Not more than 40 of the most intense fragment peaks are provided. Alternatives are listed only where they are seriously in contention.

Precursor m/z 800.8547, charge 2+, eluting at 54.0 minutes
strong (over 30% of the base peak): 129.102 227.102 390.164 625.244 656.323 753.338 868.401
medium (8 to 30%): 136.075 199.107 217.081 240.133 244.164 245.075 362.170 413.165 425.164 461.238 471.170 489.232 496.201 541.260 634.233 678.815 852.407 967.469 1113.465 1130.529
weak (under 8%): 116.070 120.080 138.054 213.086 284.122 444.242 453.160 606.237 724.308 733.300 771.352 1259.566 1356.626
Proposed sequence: DEPEYVPDPDAEKP - near certain
Calculated monoisotopic mass: 1599.6940 Da | Precursor error: +0.5 ppm | Protein's organism: Homo sapiens | Neutral mass: 1599.695 Da | Order not shown by the fragments: D1-E2, P9-D10, A11-E12
Annotated peaks: 116.07 [y1] | 244.16 [y2] | 444.24 [y4] | 656.32 [y6] | 771.35 [y7] | 868.40 [y8] | 967.47 [y9] | 1130.53 [y10] | 1259.57 [y11] | 1356.63 [y12] | 678.82 [y12++] | 245.08 [b2] | 471.17 [b4] | 634.23 [b5] | 733.30 [b6] | 541.26 [y5-H2O] | 753.34 [y7-H2O] | 453.16 [b4-H2O] | 217.08 [a2] | 606.24 [a5] | 199.11 [EP-CO internal] | 213.09 [PD internal] | 227.10 [EP internal] | 284.12 [PDA internal] | 390.16 [PEY internal] | 413.17 [PDAE internal] | 425.16 [PDPD internal] | 489.23 [PEYV internal] | 496.20 [PDPDA internal] | 625.24 [PDPDAE internal] | 136.08 [imm Y]

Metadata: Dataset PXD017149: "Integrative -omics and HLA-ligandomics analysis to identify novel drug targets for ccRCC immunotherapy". The sample analysed here came from Homo sapiens. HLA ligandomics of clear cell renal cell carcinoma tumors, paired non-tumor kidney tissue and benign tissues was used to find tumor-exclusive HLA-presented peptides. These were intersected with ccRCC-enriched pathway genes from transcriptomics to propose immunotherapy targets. Recorded for this sample: material: tumor tissue; clinical group: clear cell renal cell carcinoma; extract: HLA class II peptides (Tü39 and L243 immunoprecipitation). Measurement was carried out with no protease digestion. Peptides were fragmented with HCD and the spectra were recorded on LTQ Orbitrap.